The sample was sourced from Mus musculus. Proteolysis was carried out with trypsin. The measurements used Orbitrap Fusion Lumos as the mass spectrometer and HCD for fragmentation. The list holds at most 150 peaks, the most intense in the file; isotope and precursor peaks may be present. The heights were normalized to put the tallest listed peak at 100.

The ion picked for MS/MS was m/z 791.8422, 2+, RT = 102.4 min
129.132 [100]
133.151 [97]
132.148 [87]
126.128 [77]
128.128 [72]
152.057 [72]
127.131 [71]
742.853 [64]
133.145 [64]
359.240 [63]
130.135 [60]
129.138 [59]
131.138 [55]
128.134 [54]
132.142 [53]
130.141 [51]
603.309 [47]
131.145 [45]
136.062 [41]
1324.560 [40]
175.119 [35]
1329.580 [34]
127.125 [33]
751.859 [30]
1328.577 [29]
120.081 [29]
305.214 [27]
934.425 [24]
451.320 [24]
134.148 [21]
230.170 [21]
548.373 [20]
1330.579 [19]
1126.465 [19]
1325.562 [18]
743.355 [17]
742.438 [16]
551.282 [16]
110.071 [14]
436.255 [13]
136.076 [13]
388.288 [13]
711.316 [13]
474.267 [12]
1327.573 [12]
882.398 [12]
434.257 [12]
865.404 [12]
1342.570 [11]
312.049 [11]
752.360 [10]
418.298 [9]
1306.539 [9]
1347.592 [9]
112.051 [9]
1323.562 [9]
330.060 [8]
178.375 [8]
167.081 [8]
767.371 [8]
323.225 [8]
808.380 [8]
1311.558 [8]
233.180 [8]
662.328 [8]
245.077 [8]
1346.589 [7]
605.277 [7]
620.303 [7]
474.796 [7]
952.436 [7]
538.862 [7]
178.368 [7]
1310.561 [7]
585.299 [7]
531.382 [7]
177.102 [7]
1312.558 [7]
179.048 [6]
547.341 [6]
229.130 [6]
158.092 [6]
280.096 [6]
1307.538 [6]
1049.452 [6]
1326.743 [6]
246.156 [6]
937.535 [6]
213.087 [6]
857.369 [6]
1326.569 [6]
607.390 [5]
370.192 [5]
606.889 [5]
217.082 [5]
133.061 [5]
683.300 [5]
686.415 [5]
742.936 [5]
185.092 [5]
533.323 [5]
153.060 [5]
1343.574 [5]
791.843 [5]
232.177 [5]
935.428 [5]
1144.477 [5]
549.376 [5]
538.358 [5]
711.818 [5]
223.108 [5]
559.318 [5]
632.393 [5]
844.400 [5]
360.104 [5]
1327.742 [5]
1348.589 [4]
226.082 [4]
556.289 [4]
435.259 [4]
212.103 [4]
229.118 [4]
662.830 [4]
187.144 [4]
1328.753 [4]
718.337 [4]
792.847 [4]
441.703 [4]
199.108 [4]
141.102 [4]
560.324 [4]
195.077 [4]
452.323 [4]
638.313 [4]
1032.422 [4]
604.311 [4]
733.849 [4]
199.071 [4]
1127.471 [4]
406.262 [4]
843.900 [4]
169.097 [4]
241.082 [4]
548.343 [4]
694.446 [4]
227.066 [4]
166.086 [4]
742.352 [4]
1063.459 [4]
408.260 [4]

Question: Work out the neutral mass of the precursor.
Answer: First m/z − 1.00728, then × 2: 1581.670 Da.

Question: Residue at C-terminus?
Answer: Arginine, symbol R.

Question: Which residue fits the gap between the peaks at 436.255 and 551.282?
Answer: With a residue mass of 115.027, aspartate (D) matches the gap of 115.027.

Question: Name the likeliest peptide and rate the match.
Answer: (tmtpro)-MDS(ph)FDEDLAR
Match confidence: 99%
Alternatives: -

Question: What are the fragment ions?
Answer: 175.119 (y1), 246.156 (y2), 359.240 (y3), 474.267 (y4), 603.309 (y5), 718.337 (y6), 865.404 (y7), 436.255 (b1), 551.282 (b2), 158.092 (y1-NH3), 229.130 (y2-NH3), 585.299 (y5-H2O), 934.425 (y8-H3PO4), 1049.452 (y9-H3PO4), 620.303 (b3-H3PO4), 767.371 (b4-H3PO4), 882.398 (b5-H3PO4), 1126.465 (b7-H3PO4), 408.260 (a1), 742.853 (parent-H3PO4++), 791.843 (parent++), 360.104 (internal DED), 120.081 (imm(F)), 305.214 (whole tag), 126.128 (reporter ion), 127.125 (reporter ion), 127.131 (reporter ion), 128.128 (reporter ion), 128.134 (reporter ion), 129.132 (reporter ion), 129.138 (reporter ion), 130.135 (reporter ion), 130.141 (reporter ion), 131.138 (reporter ion), 131.145 (reporter ion), 132.142 (reporter ion), 132.148 (reporter ion), 133.145 (reporter ion), 133.151 (reporter ion), 134.148 (reporter ion), 604.311 (y5 isotope), 743.355 (parent-H3PO4++ isotope), 935.428 (y8-H3PO4 isotope), 1127.471 (b7-H3PO4 isotope)

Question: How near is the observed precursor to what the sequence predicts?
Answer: Calculation gives m/z 791.8426, hence an error of -0.5 ppm.